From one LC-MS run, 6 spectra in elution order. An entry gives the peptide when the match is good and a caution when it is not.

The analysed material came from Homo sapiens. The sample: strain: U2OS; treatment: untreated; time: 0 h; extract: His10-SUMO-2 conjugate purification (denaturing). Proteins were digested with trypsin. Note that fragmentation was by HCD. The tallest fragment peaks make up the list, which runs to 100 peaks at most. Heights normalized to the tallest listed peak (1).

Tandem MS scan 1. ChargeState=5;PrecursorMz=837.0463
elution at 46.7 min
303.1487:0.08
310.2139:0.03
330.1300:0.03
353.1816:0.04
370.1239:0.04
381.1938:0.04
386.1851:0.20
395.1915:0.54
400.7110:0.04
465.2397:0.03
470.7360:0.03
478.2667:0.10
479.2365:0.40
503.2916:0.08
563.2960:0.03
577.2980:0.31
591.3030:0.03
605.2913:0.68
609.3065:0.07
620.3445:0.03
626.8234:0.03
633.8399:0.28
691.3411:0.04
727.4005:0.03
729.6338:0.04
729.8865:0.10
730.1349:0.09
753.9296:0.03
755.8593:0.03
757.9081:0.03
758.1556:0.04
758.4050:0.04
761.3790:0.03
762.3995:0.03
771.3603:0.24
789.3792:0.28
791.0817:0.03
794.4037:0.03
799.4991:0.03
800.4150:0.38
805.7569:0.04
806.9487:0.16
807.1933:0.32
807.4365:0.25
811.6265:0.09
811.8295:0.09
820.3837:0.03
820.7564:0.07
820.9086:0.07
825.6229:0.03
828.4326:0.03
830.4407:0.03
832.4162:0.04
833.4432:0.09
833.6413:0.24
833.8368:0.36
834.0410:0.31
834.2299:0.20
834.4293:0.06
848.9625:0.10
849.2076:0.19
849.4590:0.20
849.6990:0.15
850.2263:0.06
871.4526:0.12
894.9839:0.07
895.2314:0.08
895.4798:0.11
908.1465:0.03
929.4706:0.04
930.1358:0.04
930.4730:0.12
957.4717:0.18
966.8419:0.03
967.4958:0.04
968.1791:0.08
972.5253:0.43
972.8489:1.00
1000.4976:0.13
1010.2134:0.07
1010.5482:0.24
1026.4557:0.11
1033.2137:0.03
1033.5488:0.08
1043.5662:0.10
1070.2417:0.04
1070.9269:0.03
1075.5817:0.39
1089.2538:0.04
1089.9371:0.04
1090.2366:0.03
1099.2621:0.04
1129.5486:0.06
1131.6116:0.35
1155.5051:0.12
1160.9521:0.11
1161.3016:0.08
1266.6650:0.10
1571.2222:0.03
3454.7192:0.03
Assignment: RHSSHPSPAPVLPVNALGHTRSSTEQIRAHLNTEAREK
Confidence in the match: tentative
Next best: nothing close
Matched peaks: 503.2916 is y4; 1010.2134 is y27^3; 1075.5817 is y29^3; 1099.2621 is y30^3; 1131.6116 is y31^3; 605.2913 is b5; 303.1487 is b5^2; 789.3792 is b7; 395.1915 is b7^2; 957.4717 is b9; 479.2365 is b9^2; 577.2980 is b11^2; 1266.6650 is b12; 633.8399 is b12^2; 771.3603 is b7-H2O; 386.1851 is b7-H2O^2; 761.3790 is a7; 929.4706 is a9; 833.4432 is p-H2O^5; 833.6413 is p-NH3^5; 310.2139 is int PVL; 353.1816 is int PSPA; 833.8368 is p-NH3^5 isotope; 834.0410 is p-NH3^5 2nd isotope

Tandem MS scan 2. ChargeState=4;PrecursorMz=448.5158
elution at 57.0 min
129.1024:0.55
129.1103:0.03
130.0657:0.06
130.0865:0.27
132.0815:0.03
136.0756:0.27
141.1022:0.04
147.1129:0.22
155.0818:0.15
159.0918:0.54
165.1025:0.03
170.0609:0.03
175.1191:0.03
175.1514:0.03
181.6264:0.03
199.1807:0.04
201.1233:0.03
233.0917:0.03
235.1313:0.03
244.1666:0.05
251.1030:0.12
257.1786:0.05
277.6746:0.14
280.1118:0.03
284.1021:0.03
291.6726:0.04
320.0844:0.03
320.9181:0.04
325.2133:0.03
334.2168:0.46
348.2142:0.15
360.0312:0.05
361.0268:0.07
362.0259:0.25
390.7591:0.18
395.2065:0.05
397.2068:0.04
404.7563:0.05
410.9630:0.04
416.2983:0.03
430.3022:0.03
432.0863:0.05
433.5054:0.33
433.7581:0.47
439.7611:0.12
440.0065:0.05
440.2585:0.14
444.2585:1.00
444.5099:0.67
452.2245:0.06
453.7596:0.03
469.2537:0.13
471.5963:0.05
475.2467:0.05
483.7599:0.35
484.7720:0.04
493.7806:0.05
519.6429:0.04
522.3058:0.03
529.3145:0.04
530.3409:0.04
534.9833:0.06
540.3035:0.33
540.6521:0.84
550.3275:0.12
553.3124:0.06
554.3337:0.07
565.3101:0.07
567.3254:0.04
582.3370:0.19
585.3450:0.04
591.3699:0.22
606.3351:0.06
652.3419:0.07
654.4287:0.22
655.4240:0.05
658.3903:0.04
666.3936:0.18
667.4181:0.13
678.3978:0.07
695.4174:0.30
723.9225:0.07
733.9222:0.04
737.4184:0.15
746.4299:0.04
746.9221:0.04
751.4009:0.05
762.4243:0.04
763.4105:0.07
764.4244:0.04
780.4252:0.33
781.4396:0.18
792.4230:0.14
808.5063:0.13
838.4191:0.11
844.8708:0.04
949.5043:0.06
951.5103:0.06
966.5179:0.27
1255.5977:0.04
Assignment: (+43.01)-KGTRIIIWNLRSYK
Confidence in the match: confident
Next best: nothing close
Matched peaks: 147.1129 is y1; 397.2068 is y3; 553.3124 is y4; 666.3936 is y5; 966.5179 is y7; 483.7599 is y7^2; 540.3035 is y8^2; 540.6521 is y13^3; 129.1024 is y1-H2O; 130.0865 is y1-NH3; 762.4243 is y6-H2O; 763.4105 is y6-NH3; 475.2467 is y7-NH3^2; 469.2537 is b4-NH3; 235.1313 is b4-NH3^2; 582.3370 is b5-NH3; 291.6726 is b5-NH3^2; 695.4174 is b6-NH3; 348.2142 is b6-NH3^2; 808.5063 is b7-NH3; 404.7563 is b7-NH3^2; 444.2585 is p-NH3^4; 233.0917 is int SY-H2O; 251.1030 is int SY; 136.0756 is Y immonium; 159.0918 is W immonium; 444.5099 is p-NH3^4 isotope

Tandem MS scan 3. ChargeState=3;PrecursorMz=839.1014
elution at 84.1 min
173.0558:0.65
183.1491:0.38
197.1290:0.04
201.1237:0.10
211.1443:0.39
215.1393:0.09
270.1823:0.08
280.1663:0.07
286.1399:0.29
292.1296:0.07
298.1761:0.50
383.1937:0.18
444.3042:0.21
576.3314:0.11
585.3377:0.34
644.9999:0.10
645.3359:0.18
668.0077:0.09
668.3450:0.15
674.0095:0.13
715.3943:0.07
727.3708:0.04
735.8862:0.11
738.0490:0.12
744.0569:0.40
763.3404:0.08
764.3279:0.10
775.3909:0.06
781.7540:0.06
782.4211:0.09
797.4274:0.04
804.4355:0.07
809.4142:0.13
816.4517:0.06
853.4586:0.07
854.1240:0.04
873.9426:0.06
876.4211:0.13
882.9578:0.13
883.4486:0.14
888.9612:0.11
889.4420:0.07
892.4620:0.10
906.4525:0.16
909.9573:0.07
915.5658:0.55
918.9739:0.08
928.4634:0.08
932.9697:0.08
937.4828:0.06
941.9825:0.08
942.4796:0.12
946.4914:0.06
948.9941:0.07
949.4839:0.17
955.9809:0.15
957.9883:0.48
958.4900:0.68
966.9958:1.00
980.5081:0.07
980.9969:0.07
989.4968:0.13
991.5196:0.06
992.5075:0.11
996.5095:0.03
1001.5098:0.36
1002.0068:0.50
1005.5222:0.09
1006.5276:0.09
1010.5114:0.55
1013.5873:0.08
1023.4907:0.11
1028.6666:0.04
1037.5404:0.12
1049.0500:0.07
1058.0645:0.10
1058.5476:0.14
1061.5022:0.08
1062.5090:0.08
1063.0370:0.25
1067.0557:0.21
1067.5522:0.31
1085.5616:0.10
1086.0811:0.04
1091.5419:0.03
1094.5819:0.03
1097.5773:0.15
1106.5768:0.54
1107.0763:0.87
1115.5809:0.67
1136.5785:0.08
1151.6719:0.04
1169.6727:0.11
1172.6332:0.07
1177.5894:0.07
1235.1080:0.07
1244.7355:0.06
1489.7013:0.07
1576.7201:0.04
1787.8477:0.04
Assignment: (+43.01)-ELPLSPAFFGEDGIFRHDRLR
Confidence in the match: confident
Next best: nothing close
Matched peaks: 444.3042 is y3; 280.1663 is y4^2; 1169.6727 is y9; 585.3377 is y9^2; 735.8862 is y12^2; 809.4142 is y13^2; 882.9578 is y14^2; 966.9958 is y16^2; 1010.5114 is y17^2; 1067.0557 is y18^2; 1115.5809 is y19^2; 744.0569 is y19^3; 781.7540 is y20^3; 173.0558 is b1; 286.1399 is b2; 383.1937 is b3; 576.3314 is y9-H2O^2; 727.3708 is y12-NH3^2; 873.9426 is y14-H2O^2; 909.9573 is y15-NH3^2; 957.9883 is y16-H2O^2; 958.4900 is y16-NH3^2; 1001.5098 is y17-H2O^2; 1002.0068 is y17-NH3^2; 1058.5476 is y18-NH3^2; 1106.5768 is y19-H2O^2; 1107.0763 is y19-NH3^2; 183.1491 is int LP-CO; 201.1237 is int LS; 211.1443 is int LP; 298.1761 is int PLS; 1067.5522 is y18^2 isotope

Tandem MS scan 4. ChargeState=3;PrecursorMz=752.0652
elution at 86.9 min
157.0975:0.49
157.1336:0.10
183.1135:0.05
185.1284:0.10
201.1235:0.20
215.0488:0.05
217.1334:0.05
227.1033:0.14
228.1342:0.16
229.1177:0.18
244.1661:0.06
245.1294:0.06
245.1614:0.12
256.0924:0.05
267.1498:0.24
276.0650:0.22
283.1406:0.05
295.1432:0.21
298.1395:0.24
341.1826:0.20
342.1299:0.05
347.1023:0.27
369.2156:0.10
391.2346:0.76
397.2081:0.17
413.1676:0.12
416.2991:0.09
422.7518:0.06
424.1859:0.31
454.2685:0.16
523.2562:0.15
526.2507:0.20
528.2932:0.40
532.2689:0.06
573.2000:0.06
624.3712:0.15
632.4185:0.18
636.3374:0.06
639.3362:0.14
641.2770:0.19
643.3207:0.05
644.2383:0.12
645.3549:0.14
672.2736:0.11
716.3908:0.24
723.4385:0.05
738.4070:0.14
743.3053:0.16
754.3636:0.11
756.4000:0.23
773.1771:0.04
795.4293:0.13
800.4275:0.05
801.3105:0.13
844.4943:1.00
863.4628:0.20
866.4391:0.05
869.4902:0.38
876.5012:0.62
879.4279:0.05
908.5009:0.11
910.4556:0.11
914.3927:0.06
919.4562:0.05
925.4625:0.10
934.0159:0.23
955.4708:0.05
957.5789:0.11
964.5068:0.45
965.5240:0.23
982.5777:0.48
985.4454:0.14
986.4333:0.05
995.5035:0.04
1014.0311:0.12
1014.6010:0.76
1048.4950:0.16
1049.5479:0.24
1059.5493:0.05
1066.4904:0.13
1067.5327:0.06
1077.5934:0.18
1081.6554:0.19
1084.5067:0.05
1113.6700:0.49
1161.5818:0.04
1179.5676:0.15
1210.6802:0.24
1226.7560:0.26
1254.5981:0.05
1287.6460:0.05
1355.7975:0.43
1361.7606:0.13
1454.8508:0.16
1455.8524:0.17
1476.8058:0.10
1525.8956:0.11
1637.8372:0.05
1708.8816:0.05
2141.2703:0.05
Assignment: (+43.01)-IAC(+57.02)DPEAVEIVGIPDKIPFK
Confidence in the match: confident
Next best: nothing close
Matched peaks: 391.2346 is y3; 632.4185 is y5; 844.4943 is y7; 422.7518 is y7^2; 957.5789 is y8; 1014.6010 is y9; 1113.6700 is y10; 1226.7560 is y11; 1355.7975 is y12; 1525.8956 is y14; 876.5012 is y16^2; 934.0159 is y17^2; 1014.0311 is y18^2; 1049.5479 is y19^2; 157.0975 is b1; 228.1342 is b2; 298.1395 is int PEA; 341.1826 is int PDK; 342.1299 is int DPE; 347.1023 is int AC(+57.02)D; 397.2081 is int PEAV; 413.1676 is int DPEA; 454.2685 is int IPDK; 526.2507 is int PEAVE; 639.3362 is int PEAVEI
Further peaks fit a co-eluting peptide: FFEVILIDPFHK (2+), giving 295.1432 is b2; 424.1859 is b3; 523.2562 is b4; 528.2932 is y4; 636.3374 is b5; 643.3207 is y5; 756.4000 is y6; 869.4902 is y7; 982.5777 is y8; 1210.6802 is y10

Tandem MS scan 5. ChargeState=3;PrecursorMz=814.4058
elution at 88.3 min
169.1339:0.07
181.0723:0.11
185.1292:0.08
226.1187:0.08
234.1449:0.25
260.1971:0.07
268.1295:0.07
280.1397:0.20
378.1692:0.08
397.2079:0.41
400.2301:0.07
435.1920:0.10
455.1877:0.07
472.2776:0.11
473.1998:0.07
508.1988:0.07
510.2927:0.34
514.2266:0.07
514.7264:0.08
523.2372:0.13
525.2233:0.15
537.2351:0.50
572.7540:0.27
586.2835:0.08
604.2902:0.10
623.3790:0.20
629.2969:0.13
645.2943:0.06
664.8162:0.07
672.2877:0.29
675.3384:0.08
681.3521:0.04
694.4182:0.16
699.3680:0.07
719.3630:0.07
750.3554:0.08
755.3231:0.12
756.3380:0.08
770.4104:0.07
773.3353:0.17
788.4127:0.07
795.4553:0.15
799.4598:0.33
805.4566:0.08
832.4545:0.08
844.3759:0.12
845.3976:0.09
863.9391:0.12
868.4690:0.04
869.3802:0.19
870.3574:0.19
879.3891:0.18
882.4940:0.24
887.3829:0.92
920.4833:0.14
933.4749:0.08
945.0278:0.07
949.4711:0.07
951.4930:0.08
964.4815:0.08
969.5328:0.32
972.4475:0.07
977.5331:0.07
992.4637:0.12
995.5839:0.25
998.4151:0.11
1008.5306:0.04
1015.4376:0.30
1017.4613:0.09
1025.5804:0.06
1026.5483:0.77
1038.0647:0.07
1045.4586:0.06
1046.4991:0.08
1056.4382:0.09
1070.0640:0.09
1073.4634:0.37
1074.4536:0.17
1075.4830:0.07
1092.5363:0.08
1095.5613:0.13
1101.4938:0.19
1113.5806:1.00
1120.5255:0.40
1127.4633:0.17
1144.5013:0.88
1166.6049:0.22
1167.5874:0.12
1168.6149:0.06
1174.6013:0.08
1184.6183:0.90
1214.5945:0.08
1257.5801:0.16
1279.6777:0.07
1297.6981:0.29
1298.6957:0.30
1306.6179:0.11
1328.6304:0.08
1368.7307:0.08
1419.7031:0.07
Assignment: (+43.01)-HVMNFTNWAIASGSSTALLYSK
Confidence in the match: confident
Next best: nothing close
Matched peaks: 234.1449 is y2; 397.2079 is y3; 510.2927 is y4; 623.3790 is y5; 694.4182 is y6; 795.4553 is y7; 882.4940 is y8; 969.5328 is y9; 1026.5483 is y10; 1113.5806 is y11; 1184.6183 is y12; 1297.6981 is y13; 1368.7307 is y14; 181.0723 is b1; 280.1397 is b2; 525.2233 is b4; 672.2877 is b5; 773.3353 is b6; 887.3829 is b7; 1073.4634 is b8; 537.2351 is b8^2; 1144.5013 is b9; 572.7540 is b9^2; 1257.5801 is b10; 629.2969 is b10^2; 1328.6304 is b11; 664.8162 is b11^2; 1008.5306 is y10-H2O; 1095.5613 is y11-H2O; 1166.6049 is y12-H2O; 1167.5874 is y12-NH3; 1279.6777 is y13-H2O; 508.1988 is b4-NH3; 755.3231 is b6-H2O; 378.1692 is b6-H2O^2; 869.3802 is b7-H2O; 870.3574 is b7-NH3; 435.1920 is b7-H2O^2; 1056.4382 is b8-NH3; 1127.4633 is b9-NH3; 185.1292 is int AI; 1298.6957 is y13 isotope

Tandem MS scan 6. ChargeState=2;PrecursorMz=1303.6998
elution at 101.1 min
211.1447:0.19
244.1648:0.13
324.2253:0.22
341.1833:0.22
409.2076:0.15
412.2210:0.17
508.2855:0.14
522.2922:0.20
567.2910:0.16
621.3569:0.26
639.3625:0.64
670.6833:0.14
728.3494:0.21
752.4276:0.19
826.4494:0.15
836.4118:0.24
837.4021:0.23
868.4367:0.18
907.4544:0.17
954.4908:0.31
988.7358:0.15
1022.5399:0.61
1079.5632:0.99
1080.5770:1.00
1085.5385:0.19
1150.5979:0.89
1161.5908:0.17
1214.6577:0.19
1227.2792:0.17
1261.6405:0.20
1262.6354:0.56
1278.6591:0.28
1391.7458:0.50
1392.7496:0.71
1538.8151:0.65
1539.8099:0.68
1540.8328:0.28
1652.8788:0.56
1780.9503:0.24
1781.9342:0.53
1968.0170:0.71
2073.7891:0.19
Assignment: VSEPLLWELFLQAGPVVNTHMPK selected as M+1
Confidence in the match: fairly confident
Next best: nothing close
Matched peaks: 244.1648 is y2; 1022.5399 is y9; 1079.5632 is y10; 1150.5979 is y11; 1278.6591 is y12; 1391.7458 is y13; 1538.8151 is y14; 826.4494 is y15^2; 1780.9503 is y16; 639.3625 is b6; 954.4908 is b8; 1214.6577 is b10; 567.2910 is y11-NH3^2; 1261.6405 is y12-NH3; 621.3569 is b6-H2O; 211.1447 is int PL; 324.2253 is int PLL; 752.4276 is int PLLWEL; 1262.6354 is y12-NH3 isotope; 1392.7496 is y13 isotope; 1539.8099 is y14 isotope